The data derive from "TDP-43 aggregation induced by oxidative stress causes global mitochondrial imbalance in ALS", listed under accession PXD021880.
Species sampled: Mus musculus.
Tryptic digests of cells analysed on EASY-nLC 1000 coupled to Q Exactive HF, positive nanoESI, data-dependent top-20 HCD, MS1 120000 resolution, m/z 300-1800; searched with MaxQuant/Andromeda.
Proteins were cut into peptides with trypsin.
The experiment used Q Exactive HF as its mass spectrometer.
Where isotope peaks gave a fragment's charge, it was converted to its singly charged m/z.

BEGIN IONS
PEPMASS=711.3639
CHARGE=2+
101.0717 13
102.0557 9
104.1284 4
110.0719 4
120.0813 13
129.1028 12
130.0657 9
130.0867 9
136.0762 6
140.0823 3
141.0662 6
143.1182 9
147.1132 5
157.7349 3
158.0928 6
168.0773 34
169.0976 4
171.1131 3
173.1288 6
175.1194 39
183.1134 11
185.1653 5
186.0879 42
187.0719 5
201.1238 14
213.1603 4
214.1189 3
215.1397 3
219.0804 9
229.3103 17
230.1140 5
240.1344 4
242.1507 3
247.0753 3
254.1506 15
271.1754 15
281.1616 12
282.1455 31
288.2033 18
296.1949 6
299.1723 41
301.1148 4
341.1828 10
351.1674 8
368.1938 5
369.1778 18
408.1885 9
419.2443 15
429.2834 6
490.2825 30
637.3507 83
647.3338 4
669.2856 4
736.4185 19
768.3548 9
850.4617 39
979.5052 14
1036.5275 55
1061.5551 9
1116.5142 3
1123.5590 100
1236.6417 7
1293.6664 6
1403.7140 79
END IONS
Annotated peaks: y10 at 1123.56; y5 at 637.35; y9 at 1036.53; b2 at 186.09; b3 at 299.17; y7 at 850.46; y1 at 175.12; b2-H2O at 168.08; b3-NH3 at 282.15; y4 at 490.28; y6 at 736.42; y2 at 288.20; b4-NH3 at 369.18; a3 at 271.18; y3 at 419.24; y8 at 979.51; int LS at 201.12; F immonium at 120.08; a1 at 101.07; b3-H2O at 281.16; int LS-H2O at 183.11; int GL-CO at 143.12; E immonium at 102.06; b8-NH3 at 768.35; y11 at 1236.64; int LS-CO at 173.13; y12 at 1293.67; a2 at 158.09; b4-H2O at 368.19; int GE at 187.07; int GEN at 301.11; y12++ at 647.33; b7-NH3 at 669.29; int NV at 214.12; b11-H2O at 1116.51; int GL at 171.11
Peptide: QGLSGENVFAMLR, probability 99%
PTMs: none
Formula: C61H100N18O19S
Error: -0.0 ppm
Intensity explained: 74%
Backbone bonds with an ion: 12 of 12
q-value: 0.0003
Protein: Signal-induced proliferation-associated 1-like protein 2 (Sipa1l2, Q80TE4)
Position in protein: 202-214
Residues whose order the peaks leave open: none